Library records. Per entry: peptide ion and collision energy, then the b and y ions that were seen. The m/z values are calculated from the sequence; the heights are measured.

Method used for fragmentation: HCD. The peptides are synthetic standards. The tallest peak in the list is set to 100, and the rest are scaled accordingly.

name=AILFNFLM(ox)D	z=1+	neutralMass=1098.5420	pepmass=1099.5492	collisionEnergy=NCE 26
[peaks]
185.128|16 b2
281.080|72 y2
298.213|47 b3
394.164|52 y3
445.281|21 b4
541.233|42 y4
559.324|47 b5
655.276|36 y5
706.392|100 b6
802.344|20 y6
819.476|27 b7
915.428|21 y7
966.512|12 b8
END

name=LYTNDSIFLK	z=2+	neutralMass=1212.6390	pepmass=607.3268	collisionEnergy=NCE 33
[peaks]
147.113|19 y1
260.197|16 y2
277.155|28 b2
378.202|4 b3
407.265|40 y3
520.349|8 y4
550.785|1 y9^2
607.381|19 y5
722.408|15 y6
836.451|28 y7
937.499|100 y8
1100.562|18 y9
END

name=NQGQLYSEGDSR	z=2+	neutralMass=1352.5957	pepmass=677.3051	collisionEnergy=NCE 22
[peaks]
175.119|3 y1
243.109|100 b2
262.151|35 y2
300.130|15 b3
377.178|3 y3
428.189|37 b4
434.199|24 y4
527.744|2 y9^2
541.273|39 b5
556.254|3 y10^2
563.242|15 y5
620.284|19 y11^2
650.274|80 y6
704.336|19 b6
791.368|4 b7
813.337|83 y7
920.411|4 b8
926.421|53 y8
1054.480|15 y9
1092.459|10 b10
1111.501|92 y10
END

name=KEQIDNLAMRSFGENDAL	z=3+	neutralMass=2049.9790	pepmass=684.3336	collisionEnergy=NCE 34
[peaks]
132.102|100 y1
203.139|33 y2
258.145|13 b2
307.661|3 b5^2
364.682|5 b6^2
386.203|21 b3
421.224|5 b7^2
499.287|15 b4
600.314|13 b10^2
614.314|23 b5
643.830|13 b11^2
717.364|13 b12^2
728.357|44 b6
745.875|13 b13^2
810.396|36 b14^2
841.441|21 b7
867.417|21 b15^2
912.479|10 b8
924.931|64 b16^2
960.449|8 b17^2
END

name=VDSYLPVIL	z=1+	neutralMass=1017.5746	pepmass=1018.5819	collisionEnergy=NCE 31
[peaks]
215.103|4 b2
245.186|55 y2
302.135|19 b3
441.307|100 y4
465.198|12 b4
554.391|10 y5
578.282|18 b5
675.335|6 b6
774.403|8 b7
END

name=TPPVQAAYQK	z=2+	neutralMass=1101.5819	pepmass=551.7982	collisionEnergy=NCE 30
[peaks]
147.113|5 y1
199.108|30 b2
275.171|2 y2
296.160|3 b3
395.229|2 b4
438.235|6 y3
452.748|27 y8^2
501.274|88 y9^2
509.272|3 y4
580.309|8 y5
665.362|3 b7
708.367|14 y6
807.436|9 y7
904.489|100 y8
1001.541|2 y9
END

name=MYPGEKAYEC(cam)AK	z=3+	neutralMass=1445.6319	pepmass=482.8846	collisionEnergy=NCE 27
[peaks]
147.113|2 y1
295.111|6 b2
378.181|2 y3
507.223|2 y4
528.245|7 y9^2
576.771|100 y10^2
658.303|9 y11^2
670.286|4 y5
741.324|5 y6
869.419|2 y7
1055.483|2 y9
END

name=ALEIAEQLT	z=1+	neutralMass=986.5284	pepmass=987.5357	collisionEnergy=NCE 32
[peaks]
120.066|6 y1
185.128|45 b2
314.171|100 b3
427.255|42 b4
498.292|19 b5
627.335|21 b6
755.393|24 b7
868.477|9 b8
END

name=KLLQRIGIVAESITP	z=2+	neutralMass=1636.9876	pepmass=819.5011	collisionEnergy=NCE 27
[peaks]
116.071|7 y1
217.118|19 y2
511.348|3 b9^2
546.866|3 b10^2
611.388|13 b11^2
639.430|2 b5
654.904|35 b12^2
711.446|37 b13^2
752.514|2 b6
761.969|100 b14^2
809.536|1 b7
922.620|6 b8
1021.688|6 b9
1092.725|4 b10
1221.768|5 b11
1308.800|3 b12
1396.816|2 y13
1421.884|10 b13
1509.900|1 y14
1522.932|1 b14
END

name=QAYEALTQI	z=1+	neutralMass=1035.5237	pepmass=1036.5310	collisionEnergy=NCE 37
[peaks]
200.103|100 b2
260.160|13 y2
363.166|92 b3
492.209|29 b4
563.246|16 b5
END

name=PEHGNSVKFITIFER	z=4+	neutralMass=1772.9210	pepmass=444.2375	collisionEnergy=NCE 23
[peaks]
175.119|6 y1
226.119|13 y3^2
268.117|2 b5^2
282.661|4 y4^2
304.162|14 y2
333.184|2 y5^2
364.162|2 b3
370.529|2 b10^3
404.212|11 b11^3
425.214|1 b8^2
451.230|100 y3
498.749|6 b9^2
527.308|2 y8^2
555.291|12 b10^2
564.314|27 y4
605.814|50 b11^2
620.358|2 y10^2
622.258|2 b6
662.356|6 b12^2
665.362|9 y5
721.326|7 b7
END

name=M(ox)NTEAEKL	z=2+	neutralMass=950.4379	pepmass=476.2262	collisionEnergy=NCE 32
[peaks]
132.102|45 y1
260.197|100 y2
262.086|83 b2
363.133|31 b3
389.239|24 y3
460.277|64 y4
492.176|16 b4
589.319|56 y5
690.367|63 y6
692.256|11 b6
804.410|32 y7
END